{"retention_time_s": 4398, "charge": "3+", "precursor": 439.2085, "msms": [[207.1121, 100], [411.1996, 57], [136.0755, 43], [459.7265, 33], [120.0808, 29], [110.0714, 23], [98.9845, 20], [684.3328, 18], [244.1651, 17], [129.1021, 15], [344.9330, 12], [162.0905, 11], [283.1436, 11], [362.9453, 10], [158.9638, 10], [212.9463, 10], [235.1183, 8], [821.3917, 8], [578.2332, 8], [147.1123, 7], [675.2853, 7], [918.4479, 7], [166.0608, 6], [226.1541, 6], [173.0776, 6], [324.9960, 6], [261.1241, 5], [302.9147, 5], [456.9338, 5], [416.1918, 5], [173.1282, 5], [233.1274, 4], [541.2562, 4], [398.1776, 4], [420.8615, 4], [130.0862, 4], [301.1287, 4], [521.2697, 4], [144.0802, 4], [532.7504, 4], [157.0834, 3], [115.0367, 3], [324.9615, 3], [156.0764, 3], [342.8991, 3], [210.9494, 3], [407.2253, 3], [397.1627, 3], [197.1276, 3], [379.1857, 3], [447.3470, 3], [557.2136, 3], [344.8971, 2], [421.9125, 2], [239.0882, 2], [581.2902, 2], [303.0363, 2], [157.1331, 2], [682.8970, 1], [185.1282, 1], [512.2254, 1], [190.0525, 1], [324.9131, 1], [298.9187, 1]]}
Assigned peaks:
* 147.1123 = y1+ +K
* 244.1651 = y2+ +P
* 407.2253 = y3+ +Y
* 521.2697 = y4+ +N
* 684.3328 = y5+ +Y
* 821.3917 = y6+ +H
* 411.1996 = y6++
* 918.4479 = y7+ +P
* 459.7265 = y7++
* 541.2562 = y8++ +Y
* 129.1021 = y1-H2O+
* 130.0862 = y1-NH3+
* 226.1541 = y2-H2O+
* 207.1121 = a2+
* 233.1274 = int YP-CO
* 235.1183 = int PH
* 261.1241 = int YP
* 301.1287 = int HY
* 512.2254 = int PHYN
* 578.2332 = int HYNY
* 675.2853 = int PHYNY
* 110.0714 = Imm-H
* 120.0808 = Imm-F
* 136.0755 = Imm-Y
Ranked matches:
* SFYPHYNYPK, confident, 99%
Matched intensity: 69%
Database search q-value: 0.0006
Protein: NAD(P)-binding Rossmann-fold superfamily protein (CRL1, O22809)
Position in protein: 268-277
Measured neutral mass: 1314.604 Da
Residues whose order the peaks leave open: S1-F2

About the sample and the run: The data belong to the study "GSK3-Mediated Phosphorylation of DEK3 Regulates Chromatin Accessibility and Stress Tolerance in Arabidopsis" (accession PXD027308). Sample from Arabidopsis thaliana. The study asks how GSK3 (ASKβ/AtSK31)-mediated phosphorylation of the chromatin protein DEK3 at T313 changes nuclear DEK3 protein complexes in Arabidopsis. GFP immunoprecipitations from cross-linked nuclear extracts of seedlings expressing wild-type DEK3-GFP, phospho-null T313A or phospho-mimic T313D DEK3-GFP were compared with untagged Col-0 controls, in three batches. The sample: material: seedling nuclei; time: 10 days old; genotype: DEK3 T313D-GFP (phospho-mimic); treatment: GFP immunoprecipitation; extract: anti-GFP pull-down of cross-linked nuclear extract. Enzymatic digestion was performed using trypsin. Acquisition details: instrument Q Exactive, fragmentation HCD.